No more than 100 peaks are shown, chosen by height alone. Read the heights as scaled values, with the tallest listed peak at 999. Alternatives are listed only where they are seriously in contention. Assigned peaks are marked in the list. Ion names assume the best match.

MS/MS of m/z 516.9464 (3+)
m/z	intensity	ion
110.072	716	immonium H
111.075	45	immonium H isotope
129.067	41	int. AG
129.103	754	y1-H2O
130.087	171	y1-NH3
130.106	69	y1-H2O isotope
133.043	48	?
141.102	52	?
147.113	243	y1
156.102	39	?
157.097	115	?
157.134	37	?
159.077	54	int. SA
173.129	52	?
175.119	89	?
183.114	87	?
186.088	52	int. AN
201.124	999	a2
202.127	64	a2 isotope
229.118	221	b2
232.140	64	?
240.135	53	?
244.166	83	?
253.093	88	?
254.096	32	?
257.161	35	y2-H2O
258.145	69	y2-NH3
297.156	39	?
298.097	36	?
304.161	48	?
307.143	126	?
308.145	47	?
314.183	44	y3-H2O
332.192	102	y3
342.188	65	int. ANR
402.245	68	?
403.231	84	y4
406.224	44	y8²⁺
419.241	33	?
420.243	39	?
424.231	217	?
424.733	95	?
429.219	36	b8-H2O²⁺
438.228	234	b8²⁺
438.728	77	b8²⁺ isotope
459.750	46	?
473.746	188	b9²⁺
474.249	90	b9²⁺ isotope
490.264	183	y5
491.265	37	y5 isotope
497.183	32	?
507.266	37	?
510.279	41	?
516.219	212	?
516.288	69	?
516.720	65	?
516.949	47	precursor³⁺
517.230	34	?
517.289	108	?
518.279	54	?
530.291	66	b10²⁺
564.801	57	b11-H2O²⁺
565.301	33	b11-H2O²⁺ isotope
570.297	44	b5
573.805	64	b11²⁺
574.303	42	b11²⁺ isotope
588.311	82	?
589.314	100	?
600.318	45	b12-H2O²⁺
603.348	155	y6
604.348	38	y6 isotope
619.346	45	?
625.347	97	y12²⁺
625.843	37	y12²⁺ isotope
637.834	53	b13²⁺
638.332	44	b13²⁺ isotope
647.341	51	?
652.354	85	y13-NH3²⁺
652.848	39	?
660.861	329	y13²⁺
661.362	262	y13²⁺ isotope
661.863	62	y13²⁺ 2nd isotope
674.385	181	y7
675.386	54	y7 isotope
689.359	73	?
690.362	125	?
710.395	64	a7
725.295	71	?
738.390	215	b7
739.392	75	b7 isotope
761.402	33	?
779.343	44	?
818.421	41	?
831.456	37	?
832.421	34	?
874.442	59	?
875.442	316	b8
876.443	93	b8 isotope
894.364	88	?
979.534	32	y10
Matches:
- DLANRPAHALSAGQK, 0.99
Calculated monoisotopic mass: 1547.8168 Da
Backbone bonds with an ion: 11 of 14
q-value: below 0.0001
Protein: Cytochrome c biogenesis ATP-binding export protein CcmA (ccmA, P52218)
Location: 109-123
Probable second peptide in the scan: GVGGATADAVGR [z=2] - b2 157.097, y1 175.119, y2 232.140, y4 402.245, y6 588.311, y7 689.359, y10 874.442

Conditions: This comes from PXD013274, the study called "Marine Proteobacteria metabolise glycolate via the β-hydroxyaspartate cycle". The sample was obtained from Paracoccus denitrificans PD1222. Sample details: strain: PD1222; material: cells; time: mid-exponential phase; extract: SDS lysate, tryptic peptides (SP3). The proteins had been digested by trypsin. The peptides were measured on Q Exactive.